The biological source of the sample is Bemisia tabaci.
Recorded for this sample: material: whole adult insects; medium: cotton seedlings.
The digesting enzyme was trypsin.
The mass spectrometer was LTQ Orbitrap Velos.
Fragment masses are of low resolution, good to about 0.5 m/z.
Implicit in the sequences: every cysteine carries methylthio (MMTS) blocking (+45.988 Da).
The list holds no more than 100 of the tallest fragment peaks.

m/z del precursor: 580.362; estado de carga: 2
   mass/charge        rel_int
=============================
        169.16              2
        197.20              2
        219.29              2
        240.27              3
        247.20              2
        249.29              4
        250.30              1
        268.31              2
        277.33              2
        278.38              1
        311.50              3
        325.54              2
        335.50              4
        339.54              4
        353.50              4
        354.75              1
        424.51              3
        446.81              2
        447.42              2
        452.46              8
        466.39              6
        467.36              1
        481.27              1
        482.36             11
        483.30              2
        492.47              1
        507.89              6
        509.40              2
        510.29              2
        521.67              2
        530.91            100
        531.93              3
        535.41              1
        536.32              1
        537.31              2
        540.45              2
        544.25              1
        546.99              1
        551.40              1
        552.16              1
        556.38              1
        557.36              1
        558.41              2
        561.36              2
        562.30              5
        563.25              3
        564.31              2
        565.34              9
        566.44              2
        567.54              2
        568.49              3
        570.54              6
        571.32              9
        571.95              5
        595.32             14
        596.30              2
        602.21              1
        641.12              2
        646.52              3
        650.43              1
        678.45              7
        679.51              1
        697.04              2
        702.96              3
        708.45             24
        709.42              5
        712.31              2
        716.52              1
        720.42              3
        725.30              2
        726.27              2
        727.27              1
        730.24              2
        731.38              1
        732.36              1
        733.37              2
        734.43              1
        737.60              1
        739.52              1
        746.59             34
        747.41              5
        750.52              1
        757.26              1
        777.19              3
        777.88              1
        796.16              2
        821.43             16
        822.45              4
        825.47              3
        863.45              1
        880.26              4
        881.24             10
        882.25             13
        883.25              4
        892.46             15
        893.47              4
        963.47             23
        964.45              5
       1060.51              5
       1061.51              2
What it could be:
- VPAALLIFTSK (confidence 90%)
Mods: none; Theoretical neutral mass: 1158.7012 Da; Share of listed intensity explained: 56%; Protein: N-acetyltransferase domain-containing protein (BEMITA_LOCUS4264, A0A9P0A7U2); Location: 189-199; Species: Bemisia tabaci; Residues the ladder does not order: T9-K11
Explained peaks:
530.91	y10++
708.45	y6
963.47	y9
821.43	y7
892.46	y8
595.32	y5
482.36	y4 or y9++
565.34	b6
571.32	parent-H2O++
452.46	b5
678.45	b7
964.45	y9 13C
1060.51	y10
709.42	y6 13C
822.45	y7 13C
893.47	y8 13C
825.47	b8
240.27	a3
566.44	b6 13C
268.31	b3
197.20	b2
596.30	y5 13C
1061.51	y10 13C
679.51	b7 13C